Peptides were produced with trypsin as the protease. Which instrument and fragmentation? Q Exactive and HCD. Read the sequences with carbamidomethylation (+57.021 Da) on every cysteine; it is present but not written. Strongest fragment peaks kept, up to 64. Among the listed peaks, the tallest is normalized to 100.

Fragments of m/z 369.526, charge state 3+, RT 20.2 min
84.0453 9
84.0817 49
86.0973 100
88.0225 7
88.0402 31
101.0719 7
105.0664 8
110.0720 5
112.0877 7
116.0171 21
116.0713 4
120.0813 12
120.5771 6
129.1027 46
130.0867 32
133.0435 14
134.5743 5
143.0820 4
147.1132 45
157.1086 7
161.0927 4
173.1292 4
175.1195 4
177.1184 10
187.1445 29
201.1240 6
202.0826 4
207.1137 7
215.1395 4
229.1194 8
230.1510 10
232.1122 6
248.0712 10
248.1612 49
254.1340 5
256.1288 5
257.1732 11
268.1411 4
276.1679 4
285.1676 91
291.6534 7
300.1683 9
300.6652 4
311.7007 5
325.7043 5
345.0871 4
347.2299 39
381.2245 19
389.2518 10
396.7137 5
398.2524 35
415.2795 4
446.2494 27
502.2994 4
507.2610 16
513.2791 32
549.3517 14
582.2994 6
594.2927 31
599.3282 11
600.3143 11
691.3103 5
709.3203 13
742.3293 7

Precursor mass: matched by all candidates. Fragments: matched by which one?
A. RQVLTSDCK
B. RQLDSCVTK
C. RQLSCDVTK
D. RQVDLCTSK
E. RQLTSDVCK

RQLDSCVTK, listed as B. Matched b and y ions per candidate: 2 for A, 11 for B, 6 for C, 2 for D and 4 for E.

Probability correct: 0.99
Explained peaks: 147.11 -> y1, 248.16 -> y2, 347.23 -> y3, 507.26 -> y4, 254.13 -> y4++, 594.29 -> y5, 709.32 -> y6, 285.17 -> b2, 398.25 -> b3, 513.28 -> b4, 600.31 -> b5, 129.10 -> y1-H2O, 130.09 -> y1-NH3, 230.15 -> y2-H2O, 116.07 -> y2-NH3++, 691.31 -> y6-H2O, 268.14 -> b2-NH3, 134.57 -> b2-NH3++, 381.22 -> b3-NH3, 582.30 -> b5-H2O, 291.65 -> b5-H2O++, 742.33 -> b6-H2O, 257.17 -> a2, 173.13 -> int(VT-CO), 201.12 -> int(VT), 229.12 -> int(LD), 248.07 -> int(SC), 84.05 -> immonium Q-NH3, 84.08 -> immonium K-NH3, 86.10 -> immonium L/I, 88.04 -> immonium D, 101.07 -> immonium Q, 112.09 -> immonium R-NH3, 133.04 -> immonium C(cam)